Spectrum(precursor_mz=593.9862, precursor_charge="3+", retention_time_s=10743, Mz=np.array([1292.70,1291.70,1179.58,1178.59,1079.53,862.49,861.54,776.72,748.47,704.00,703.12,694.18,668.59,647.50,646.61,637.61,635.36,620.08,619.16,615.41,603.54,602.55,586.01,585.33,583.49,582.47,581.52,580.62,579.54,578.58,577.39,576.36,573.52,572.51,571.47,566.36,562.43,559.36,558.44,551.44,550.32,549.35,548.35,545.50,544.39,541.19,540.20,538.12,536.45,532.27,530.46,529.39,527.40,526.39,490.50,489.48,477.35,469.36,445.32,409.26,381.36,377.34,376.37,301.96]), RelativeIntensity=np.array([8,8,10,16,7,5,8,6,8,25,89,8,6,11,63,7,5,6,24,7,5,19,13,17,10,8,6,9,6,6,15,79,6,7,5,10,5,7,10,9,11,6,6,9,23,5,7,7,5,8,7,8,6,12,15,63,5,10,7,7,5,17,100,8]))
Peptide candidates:
* DLDTVASDMMVLLK(tmt) | almost certain
Modified residues: a TMT 6/10/11-plex tag on K14 | Molecular formula: C74[13C]4H135N16[15N]O25S2 | Calculated mass: 1778.9361 Da | Matched intensity: 59% | Backbone bonds with an ion: 9 of 13 | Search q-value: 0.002 | Protein: Retinoid-inducible serine carboxypeptidase (Scpep1, Q920A5) | Precursor neutral mass: 1778.937 Da
Matched peaks: y(1) (376.37), b(13)(2+) (703.12), b(12)(2+) (646.61), y(2) (489.48), y(9)(2+) (619.16), b(5) (544.39), y(3) (602.55), y(1) M+1 (377.34), b(11) (1178.59), y(2) M+1 (490.50), b(5)-H2O (526.39), b(11) M+1 (1179.58), y(8)(2+) (583.49), b(5) M+1 (545.50), b(13)-H2O(2+) (694.18), b(12) (1291.70), b(12) M+1 (1292.70), y(3)(2+) (301.96), b(6) (615.41), b(8)(2+) (409.26), b(10) (1079.53), b(4) (445.32), y(10)(2+) (668.59), b(5)-H2O M+1 (527.40), y(12)(2+) (776.72), y(3) M+1 (603.54)

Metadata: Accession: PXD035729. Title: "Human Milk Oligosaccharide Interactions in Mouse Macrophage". Sample: Mus musculus. Experimental condition: strain: RAW 264.7; material: macrophage cells; extract: streptavidin enrichment of probe-crosslinked proteins. The protease here was trypsin. Ion dissociation was performed by CID. Fragment masses are of low resolution, good to about 0.5 m/z.